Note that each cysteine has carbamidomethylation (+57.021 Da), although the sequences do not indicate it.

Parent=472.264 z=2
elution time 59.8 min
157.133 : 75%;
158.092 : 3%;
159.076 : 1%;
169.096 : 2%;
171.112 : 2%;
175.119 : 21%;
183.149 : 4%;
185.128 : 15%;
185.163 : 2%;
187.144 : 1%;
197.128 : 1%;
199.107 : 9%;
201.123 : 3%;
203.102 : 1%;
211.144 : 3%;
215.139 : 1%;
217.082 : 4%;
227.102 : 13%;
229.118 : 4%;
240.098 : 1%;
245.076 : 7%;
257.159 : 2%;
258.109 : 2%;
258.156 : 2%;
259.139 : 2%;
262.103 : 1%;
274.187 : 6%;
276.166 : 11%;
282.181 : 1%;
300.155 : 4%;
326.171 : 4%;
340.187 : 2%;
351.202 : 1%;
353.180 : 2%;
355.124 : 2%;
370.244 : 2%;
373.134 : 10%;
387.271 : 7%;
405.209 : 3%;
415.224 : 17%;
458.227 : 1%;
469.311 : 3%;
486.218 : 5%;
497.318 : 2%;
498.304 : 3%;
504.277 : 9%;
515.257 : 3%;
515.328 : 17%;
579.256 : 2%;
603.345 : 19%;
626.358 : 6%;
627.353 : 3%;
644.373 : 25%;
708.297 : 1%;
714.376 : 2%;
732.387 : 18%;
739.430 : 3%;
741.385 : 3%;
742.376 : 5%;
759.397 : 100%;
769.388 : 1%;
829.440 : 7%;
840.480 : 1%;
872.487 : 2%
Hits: {"AIDEQLVR": "confident, 99%"}
Modifications: none
Elemental formula: C40H70N12O14
Matched intensity: 68%
Bonds covered: 7 of 7
Protein: GTPase HflX (hflX, Q5LRP5)
Order taken from the database: none
Annotated peaks: {"a2+": 157.133, "y1-NH3+": 158.092, "y1+": 175.119, "b2+": 185.128, "internal-ID-CO": 201.123, "internal-DE-CO": 217.082, "internal-ID": 229.118, "internal-EQ-H2O": 240.098, "internal-DE": 245.076, "y2-NH3+": 257.159, "internal-EQ": 258.109, "y2+": 274.187, "b3+": 300.155, "internal-DEQ-H2O": 355.124, "y3-NH3+": 370.244, "internal-DEQ": 373.134, "y3+": 387.271, "internal-IDEQ": 486.218, "y4-H2O+": 497.318, "y4-NH3+": 498.304, "y4+": 515.328, "y5-H2O+": 626.358, "y5+": 644.373, "y6-H2O+": 741.385, "y6-NH3+": 742.376, "y6+": 759.397, "y7+": 872.487}
Likely co-fragmented peptide: LPEVVETR (2+, m/z 471.77): b2+ 211.144, y2+ 276.166, b3+ 340.187, y3+ 405.209, y4+ 504.277, y5+ 603.345, y6+ 732.387, y7+ 829.440

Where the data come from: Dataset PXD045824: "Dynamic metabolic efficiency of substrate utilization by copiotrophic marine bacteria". Species in the dataset: Alteromonas macleodii and Ruegeria pomeroyi DSS-3. Sample conditions: strain: DSS-3; material: cells; medium: acetate. The sample was digested using trypsin. Source instrument: Orbitrap Fusion.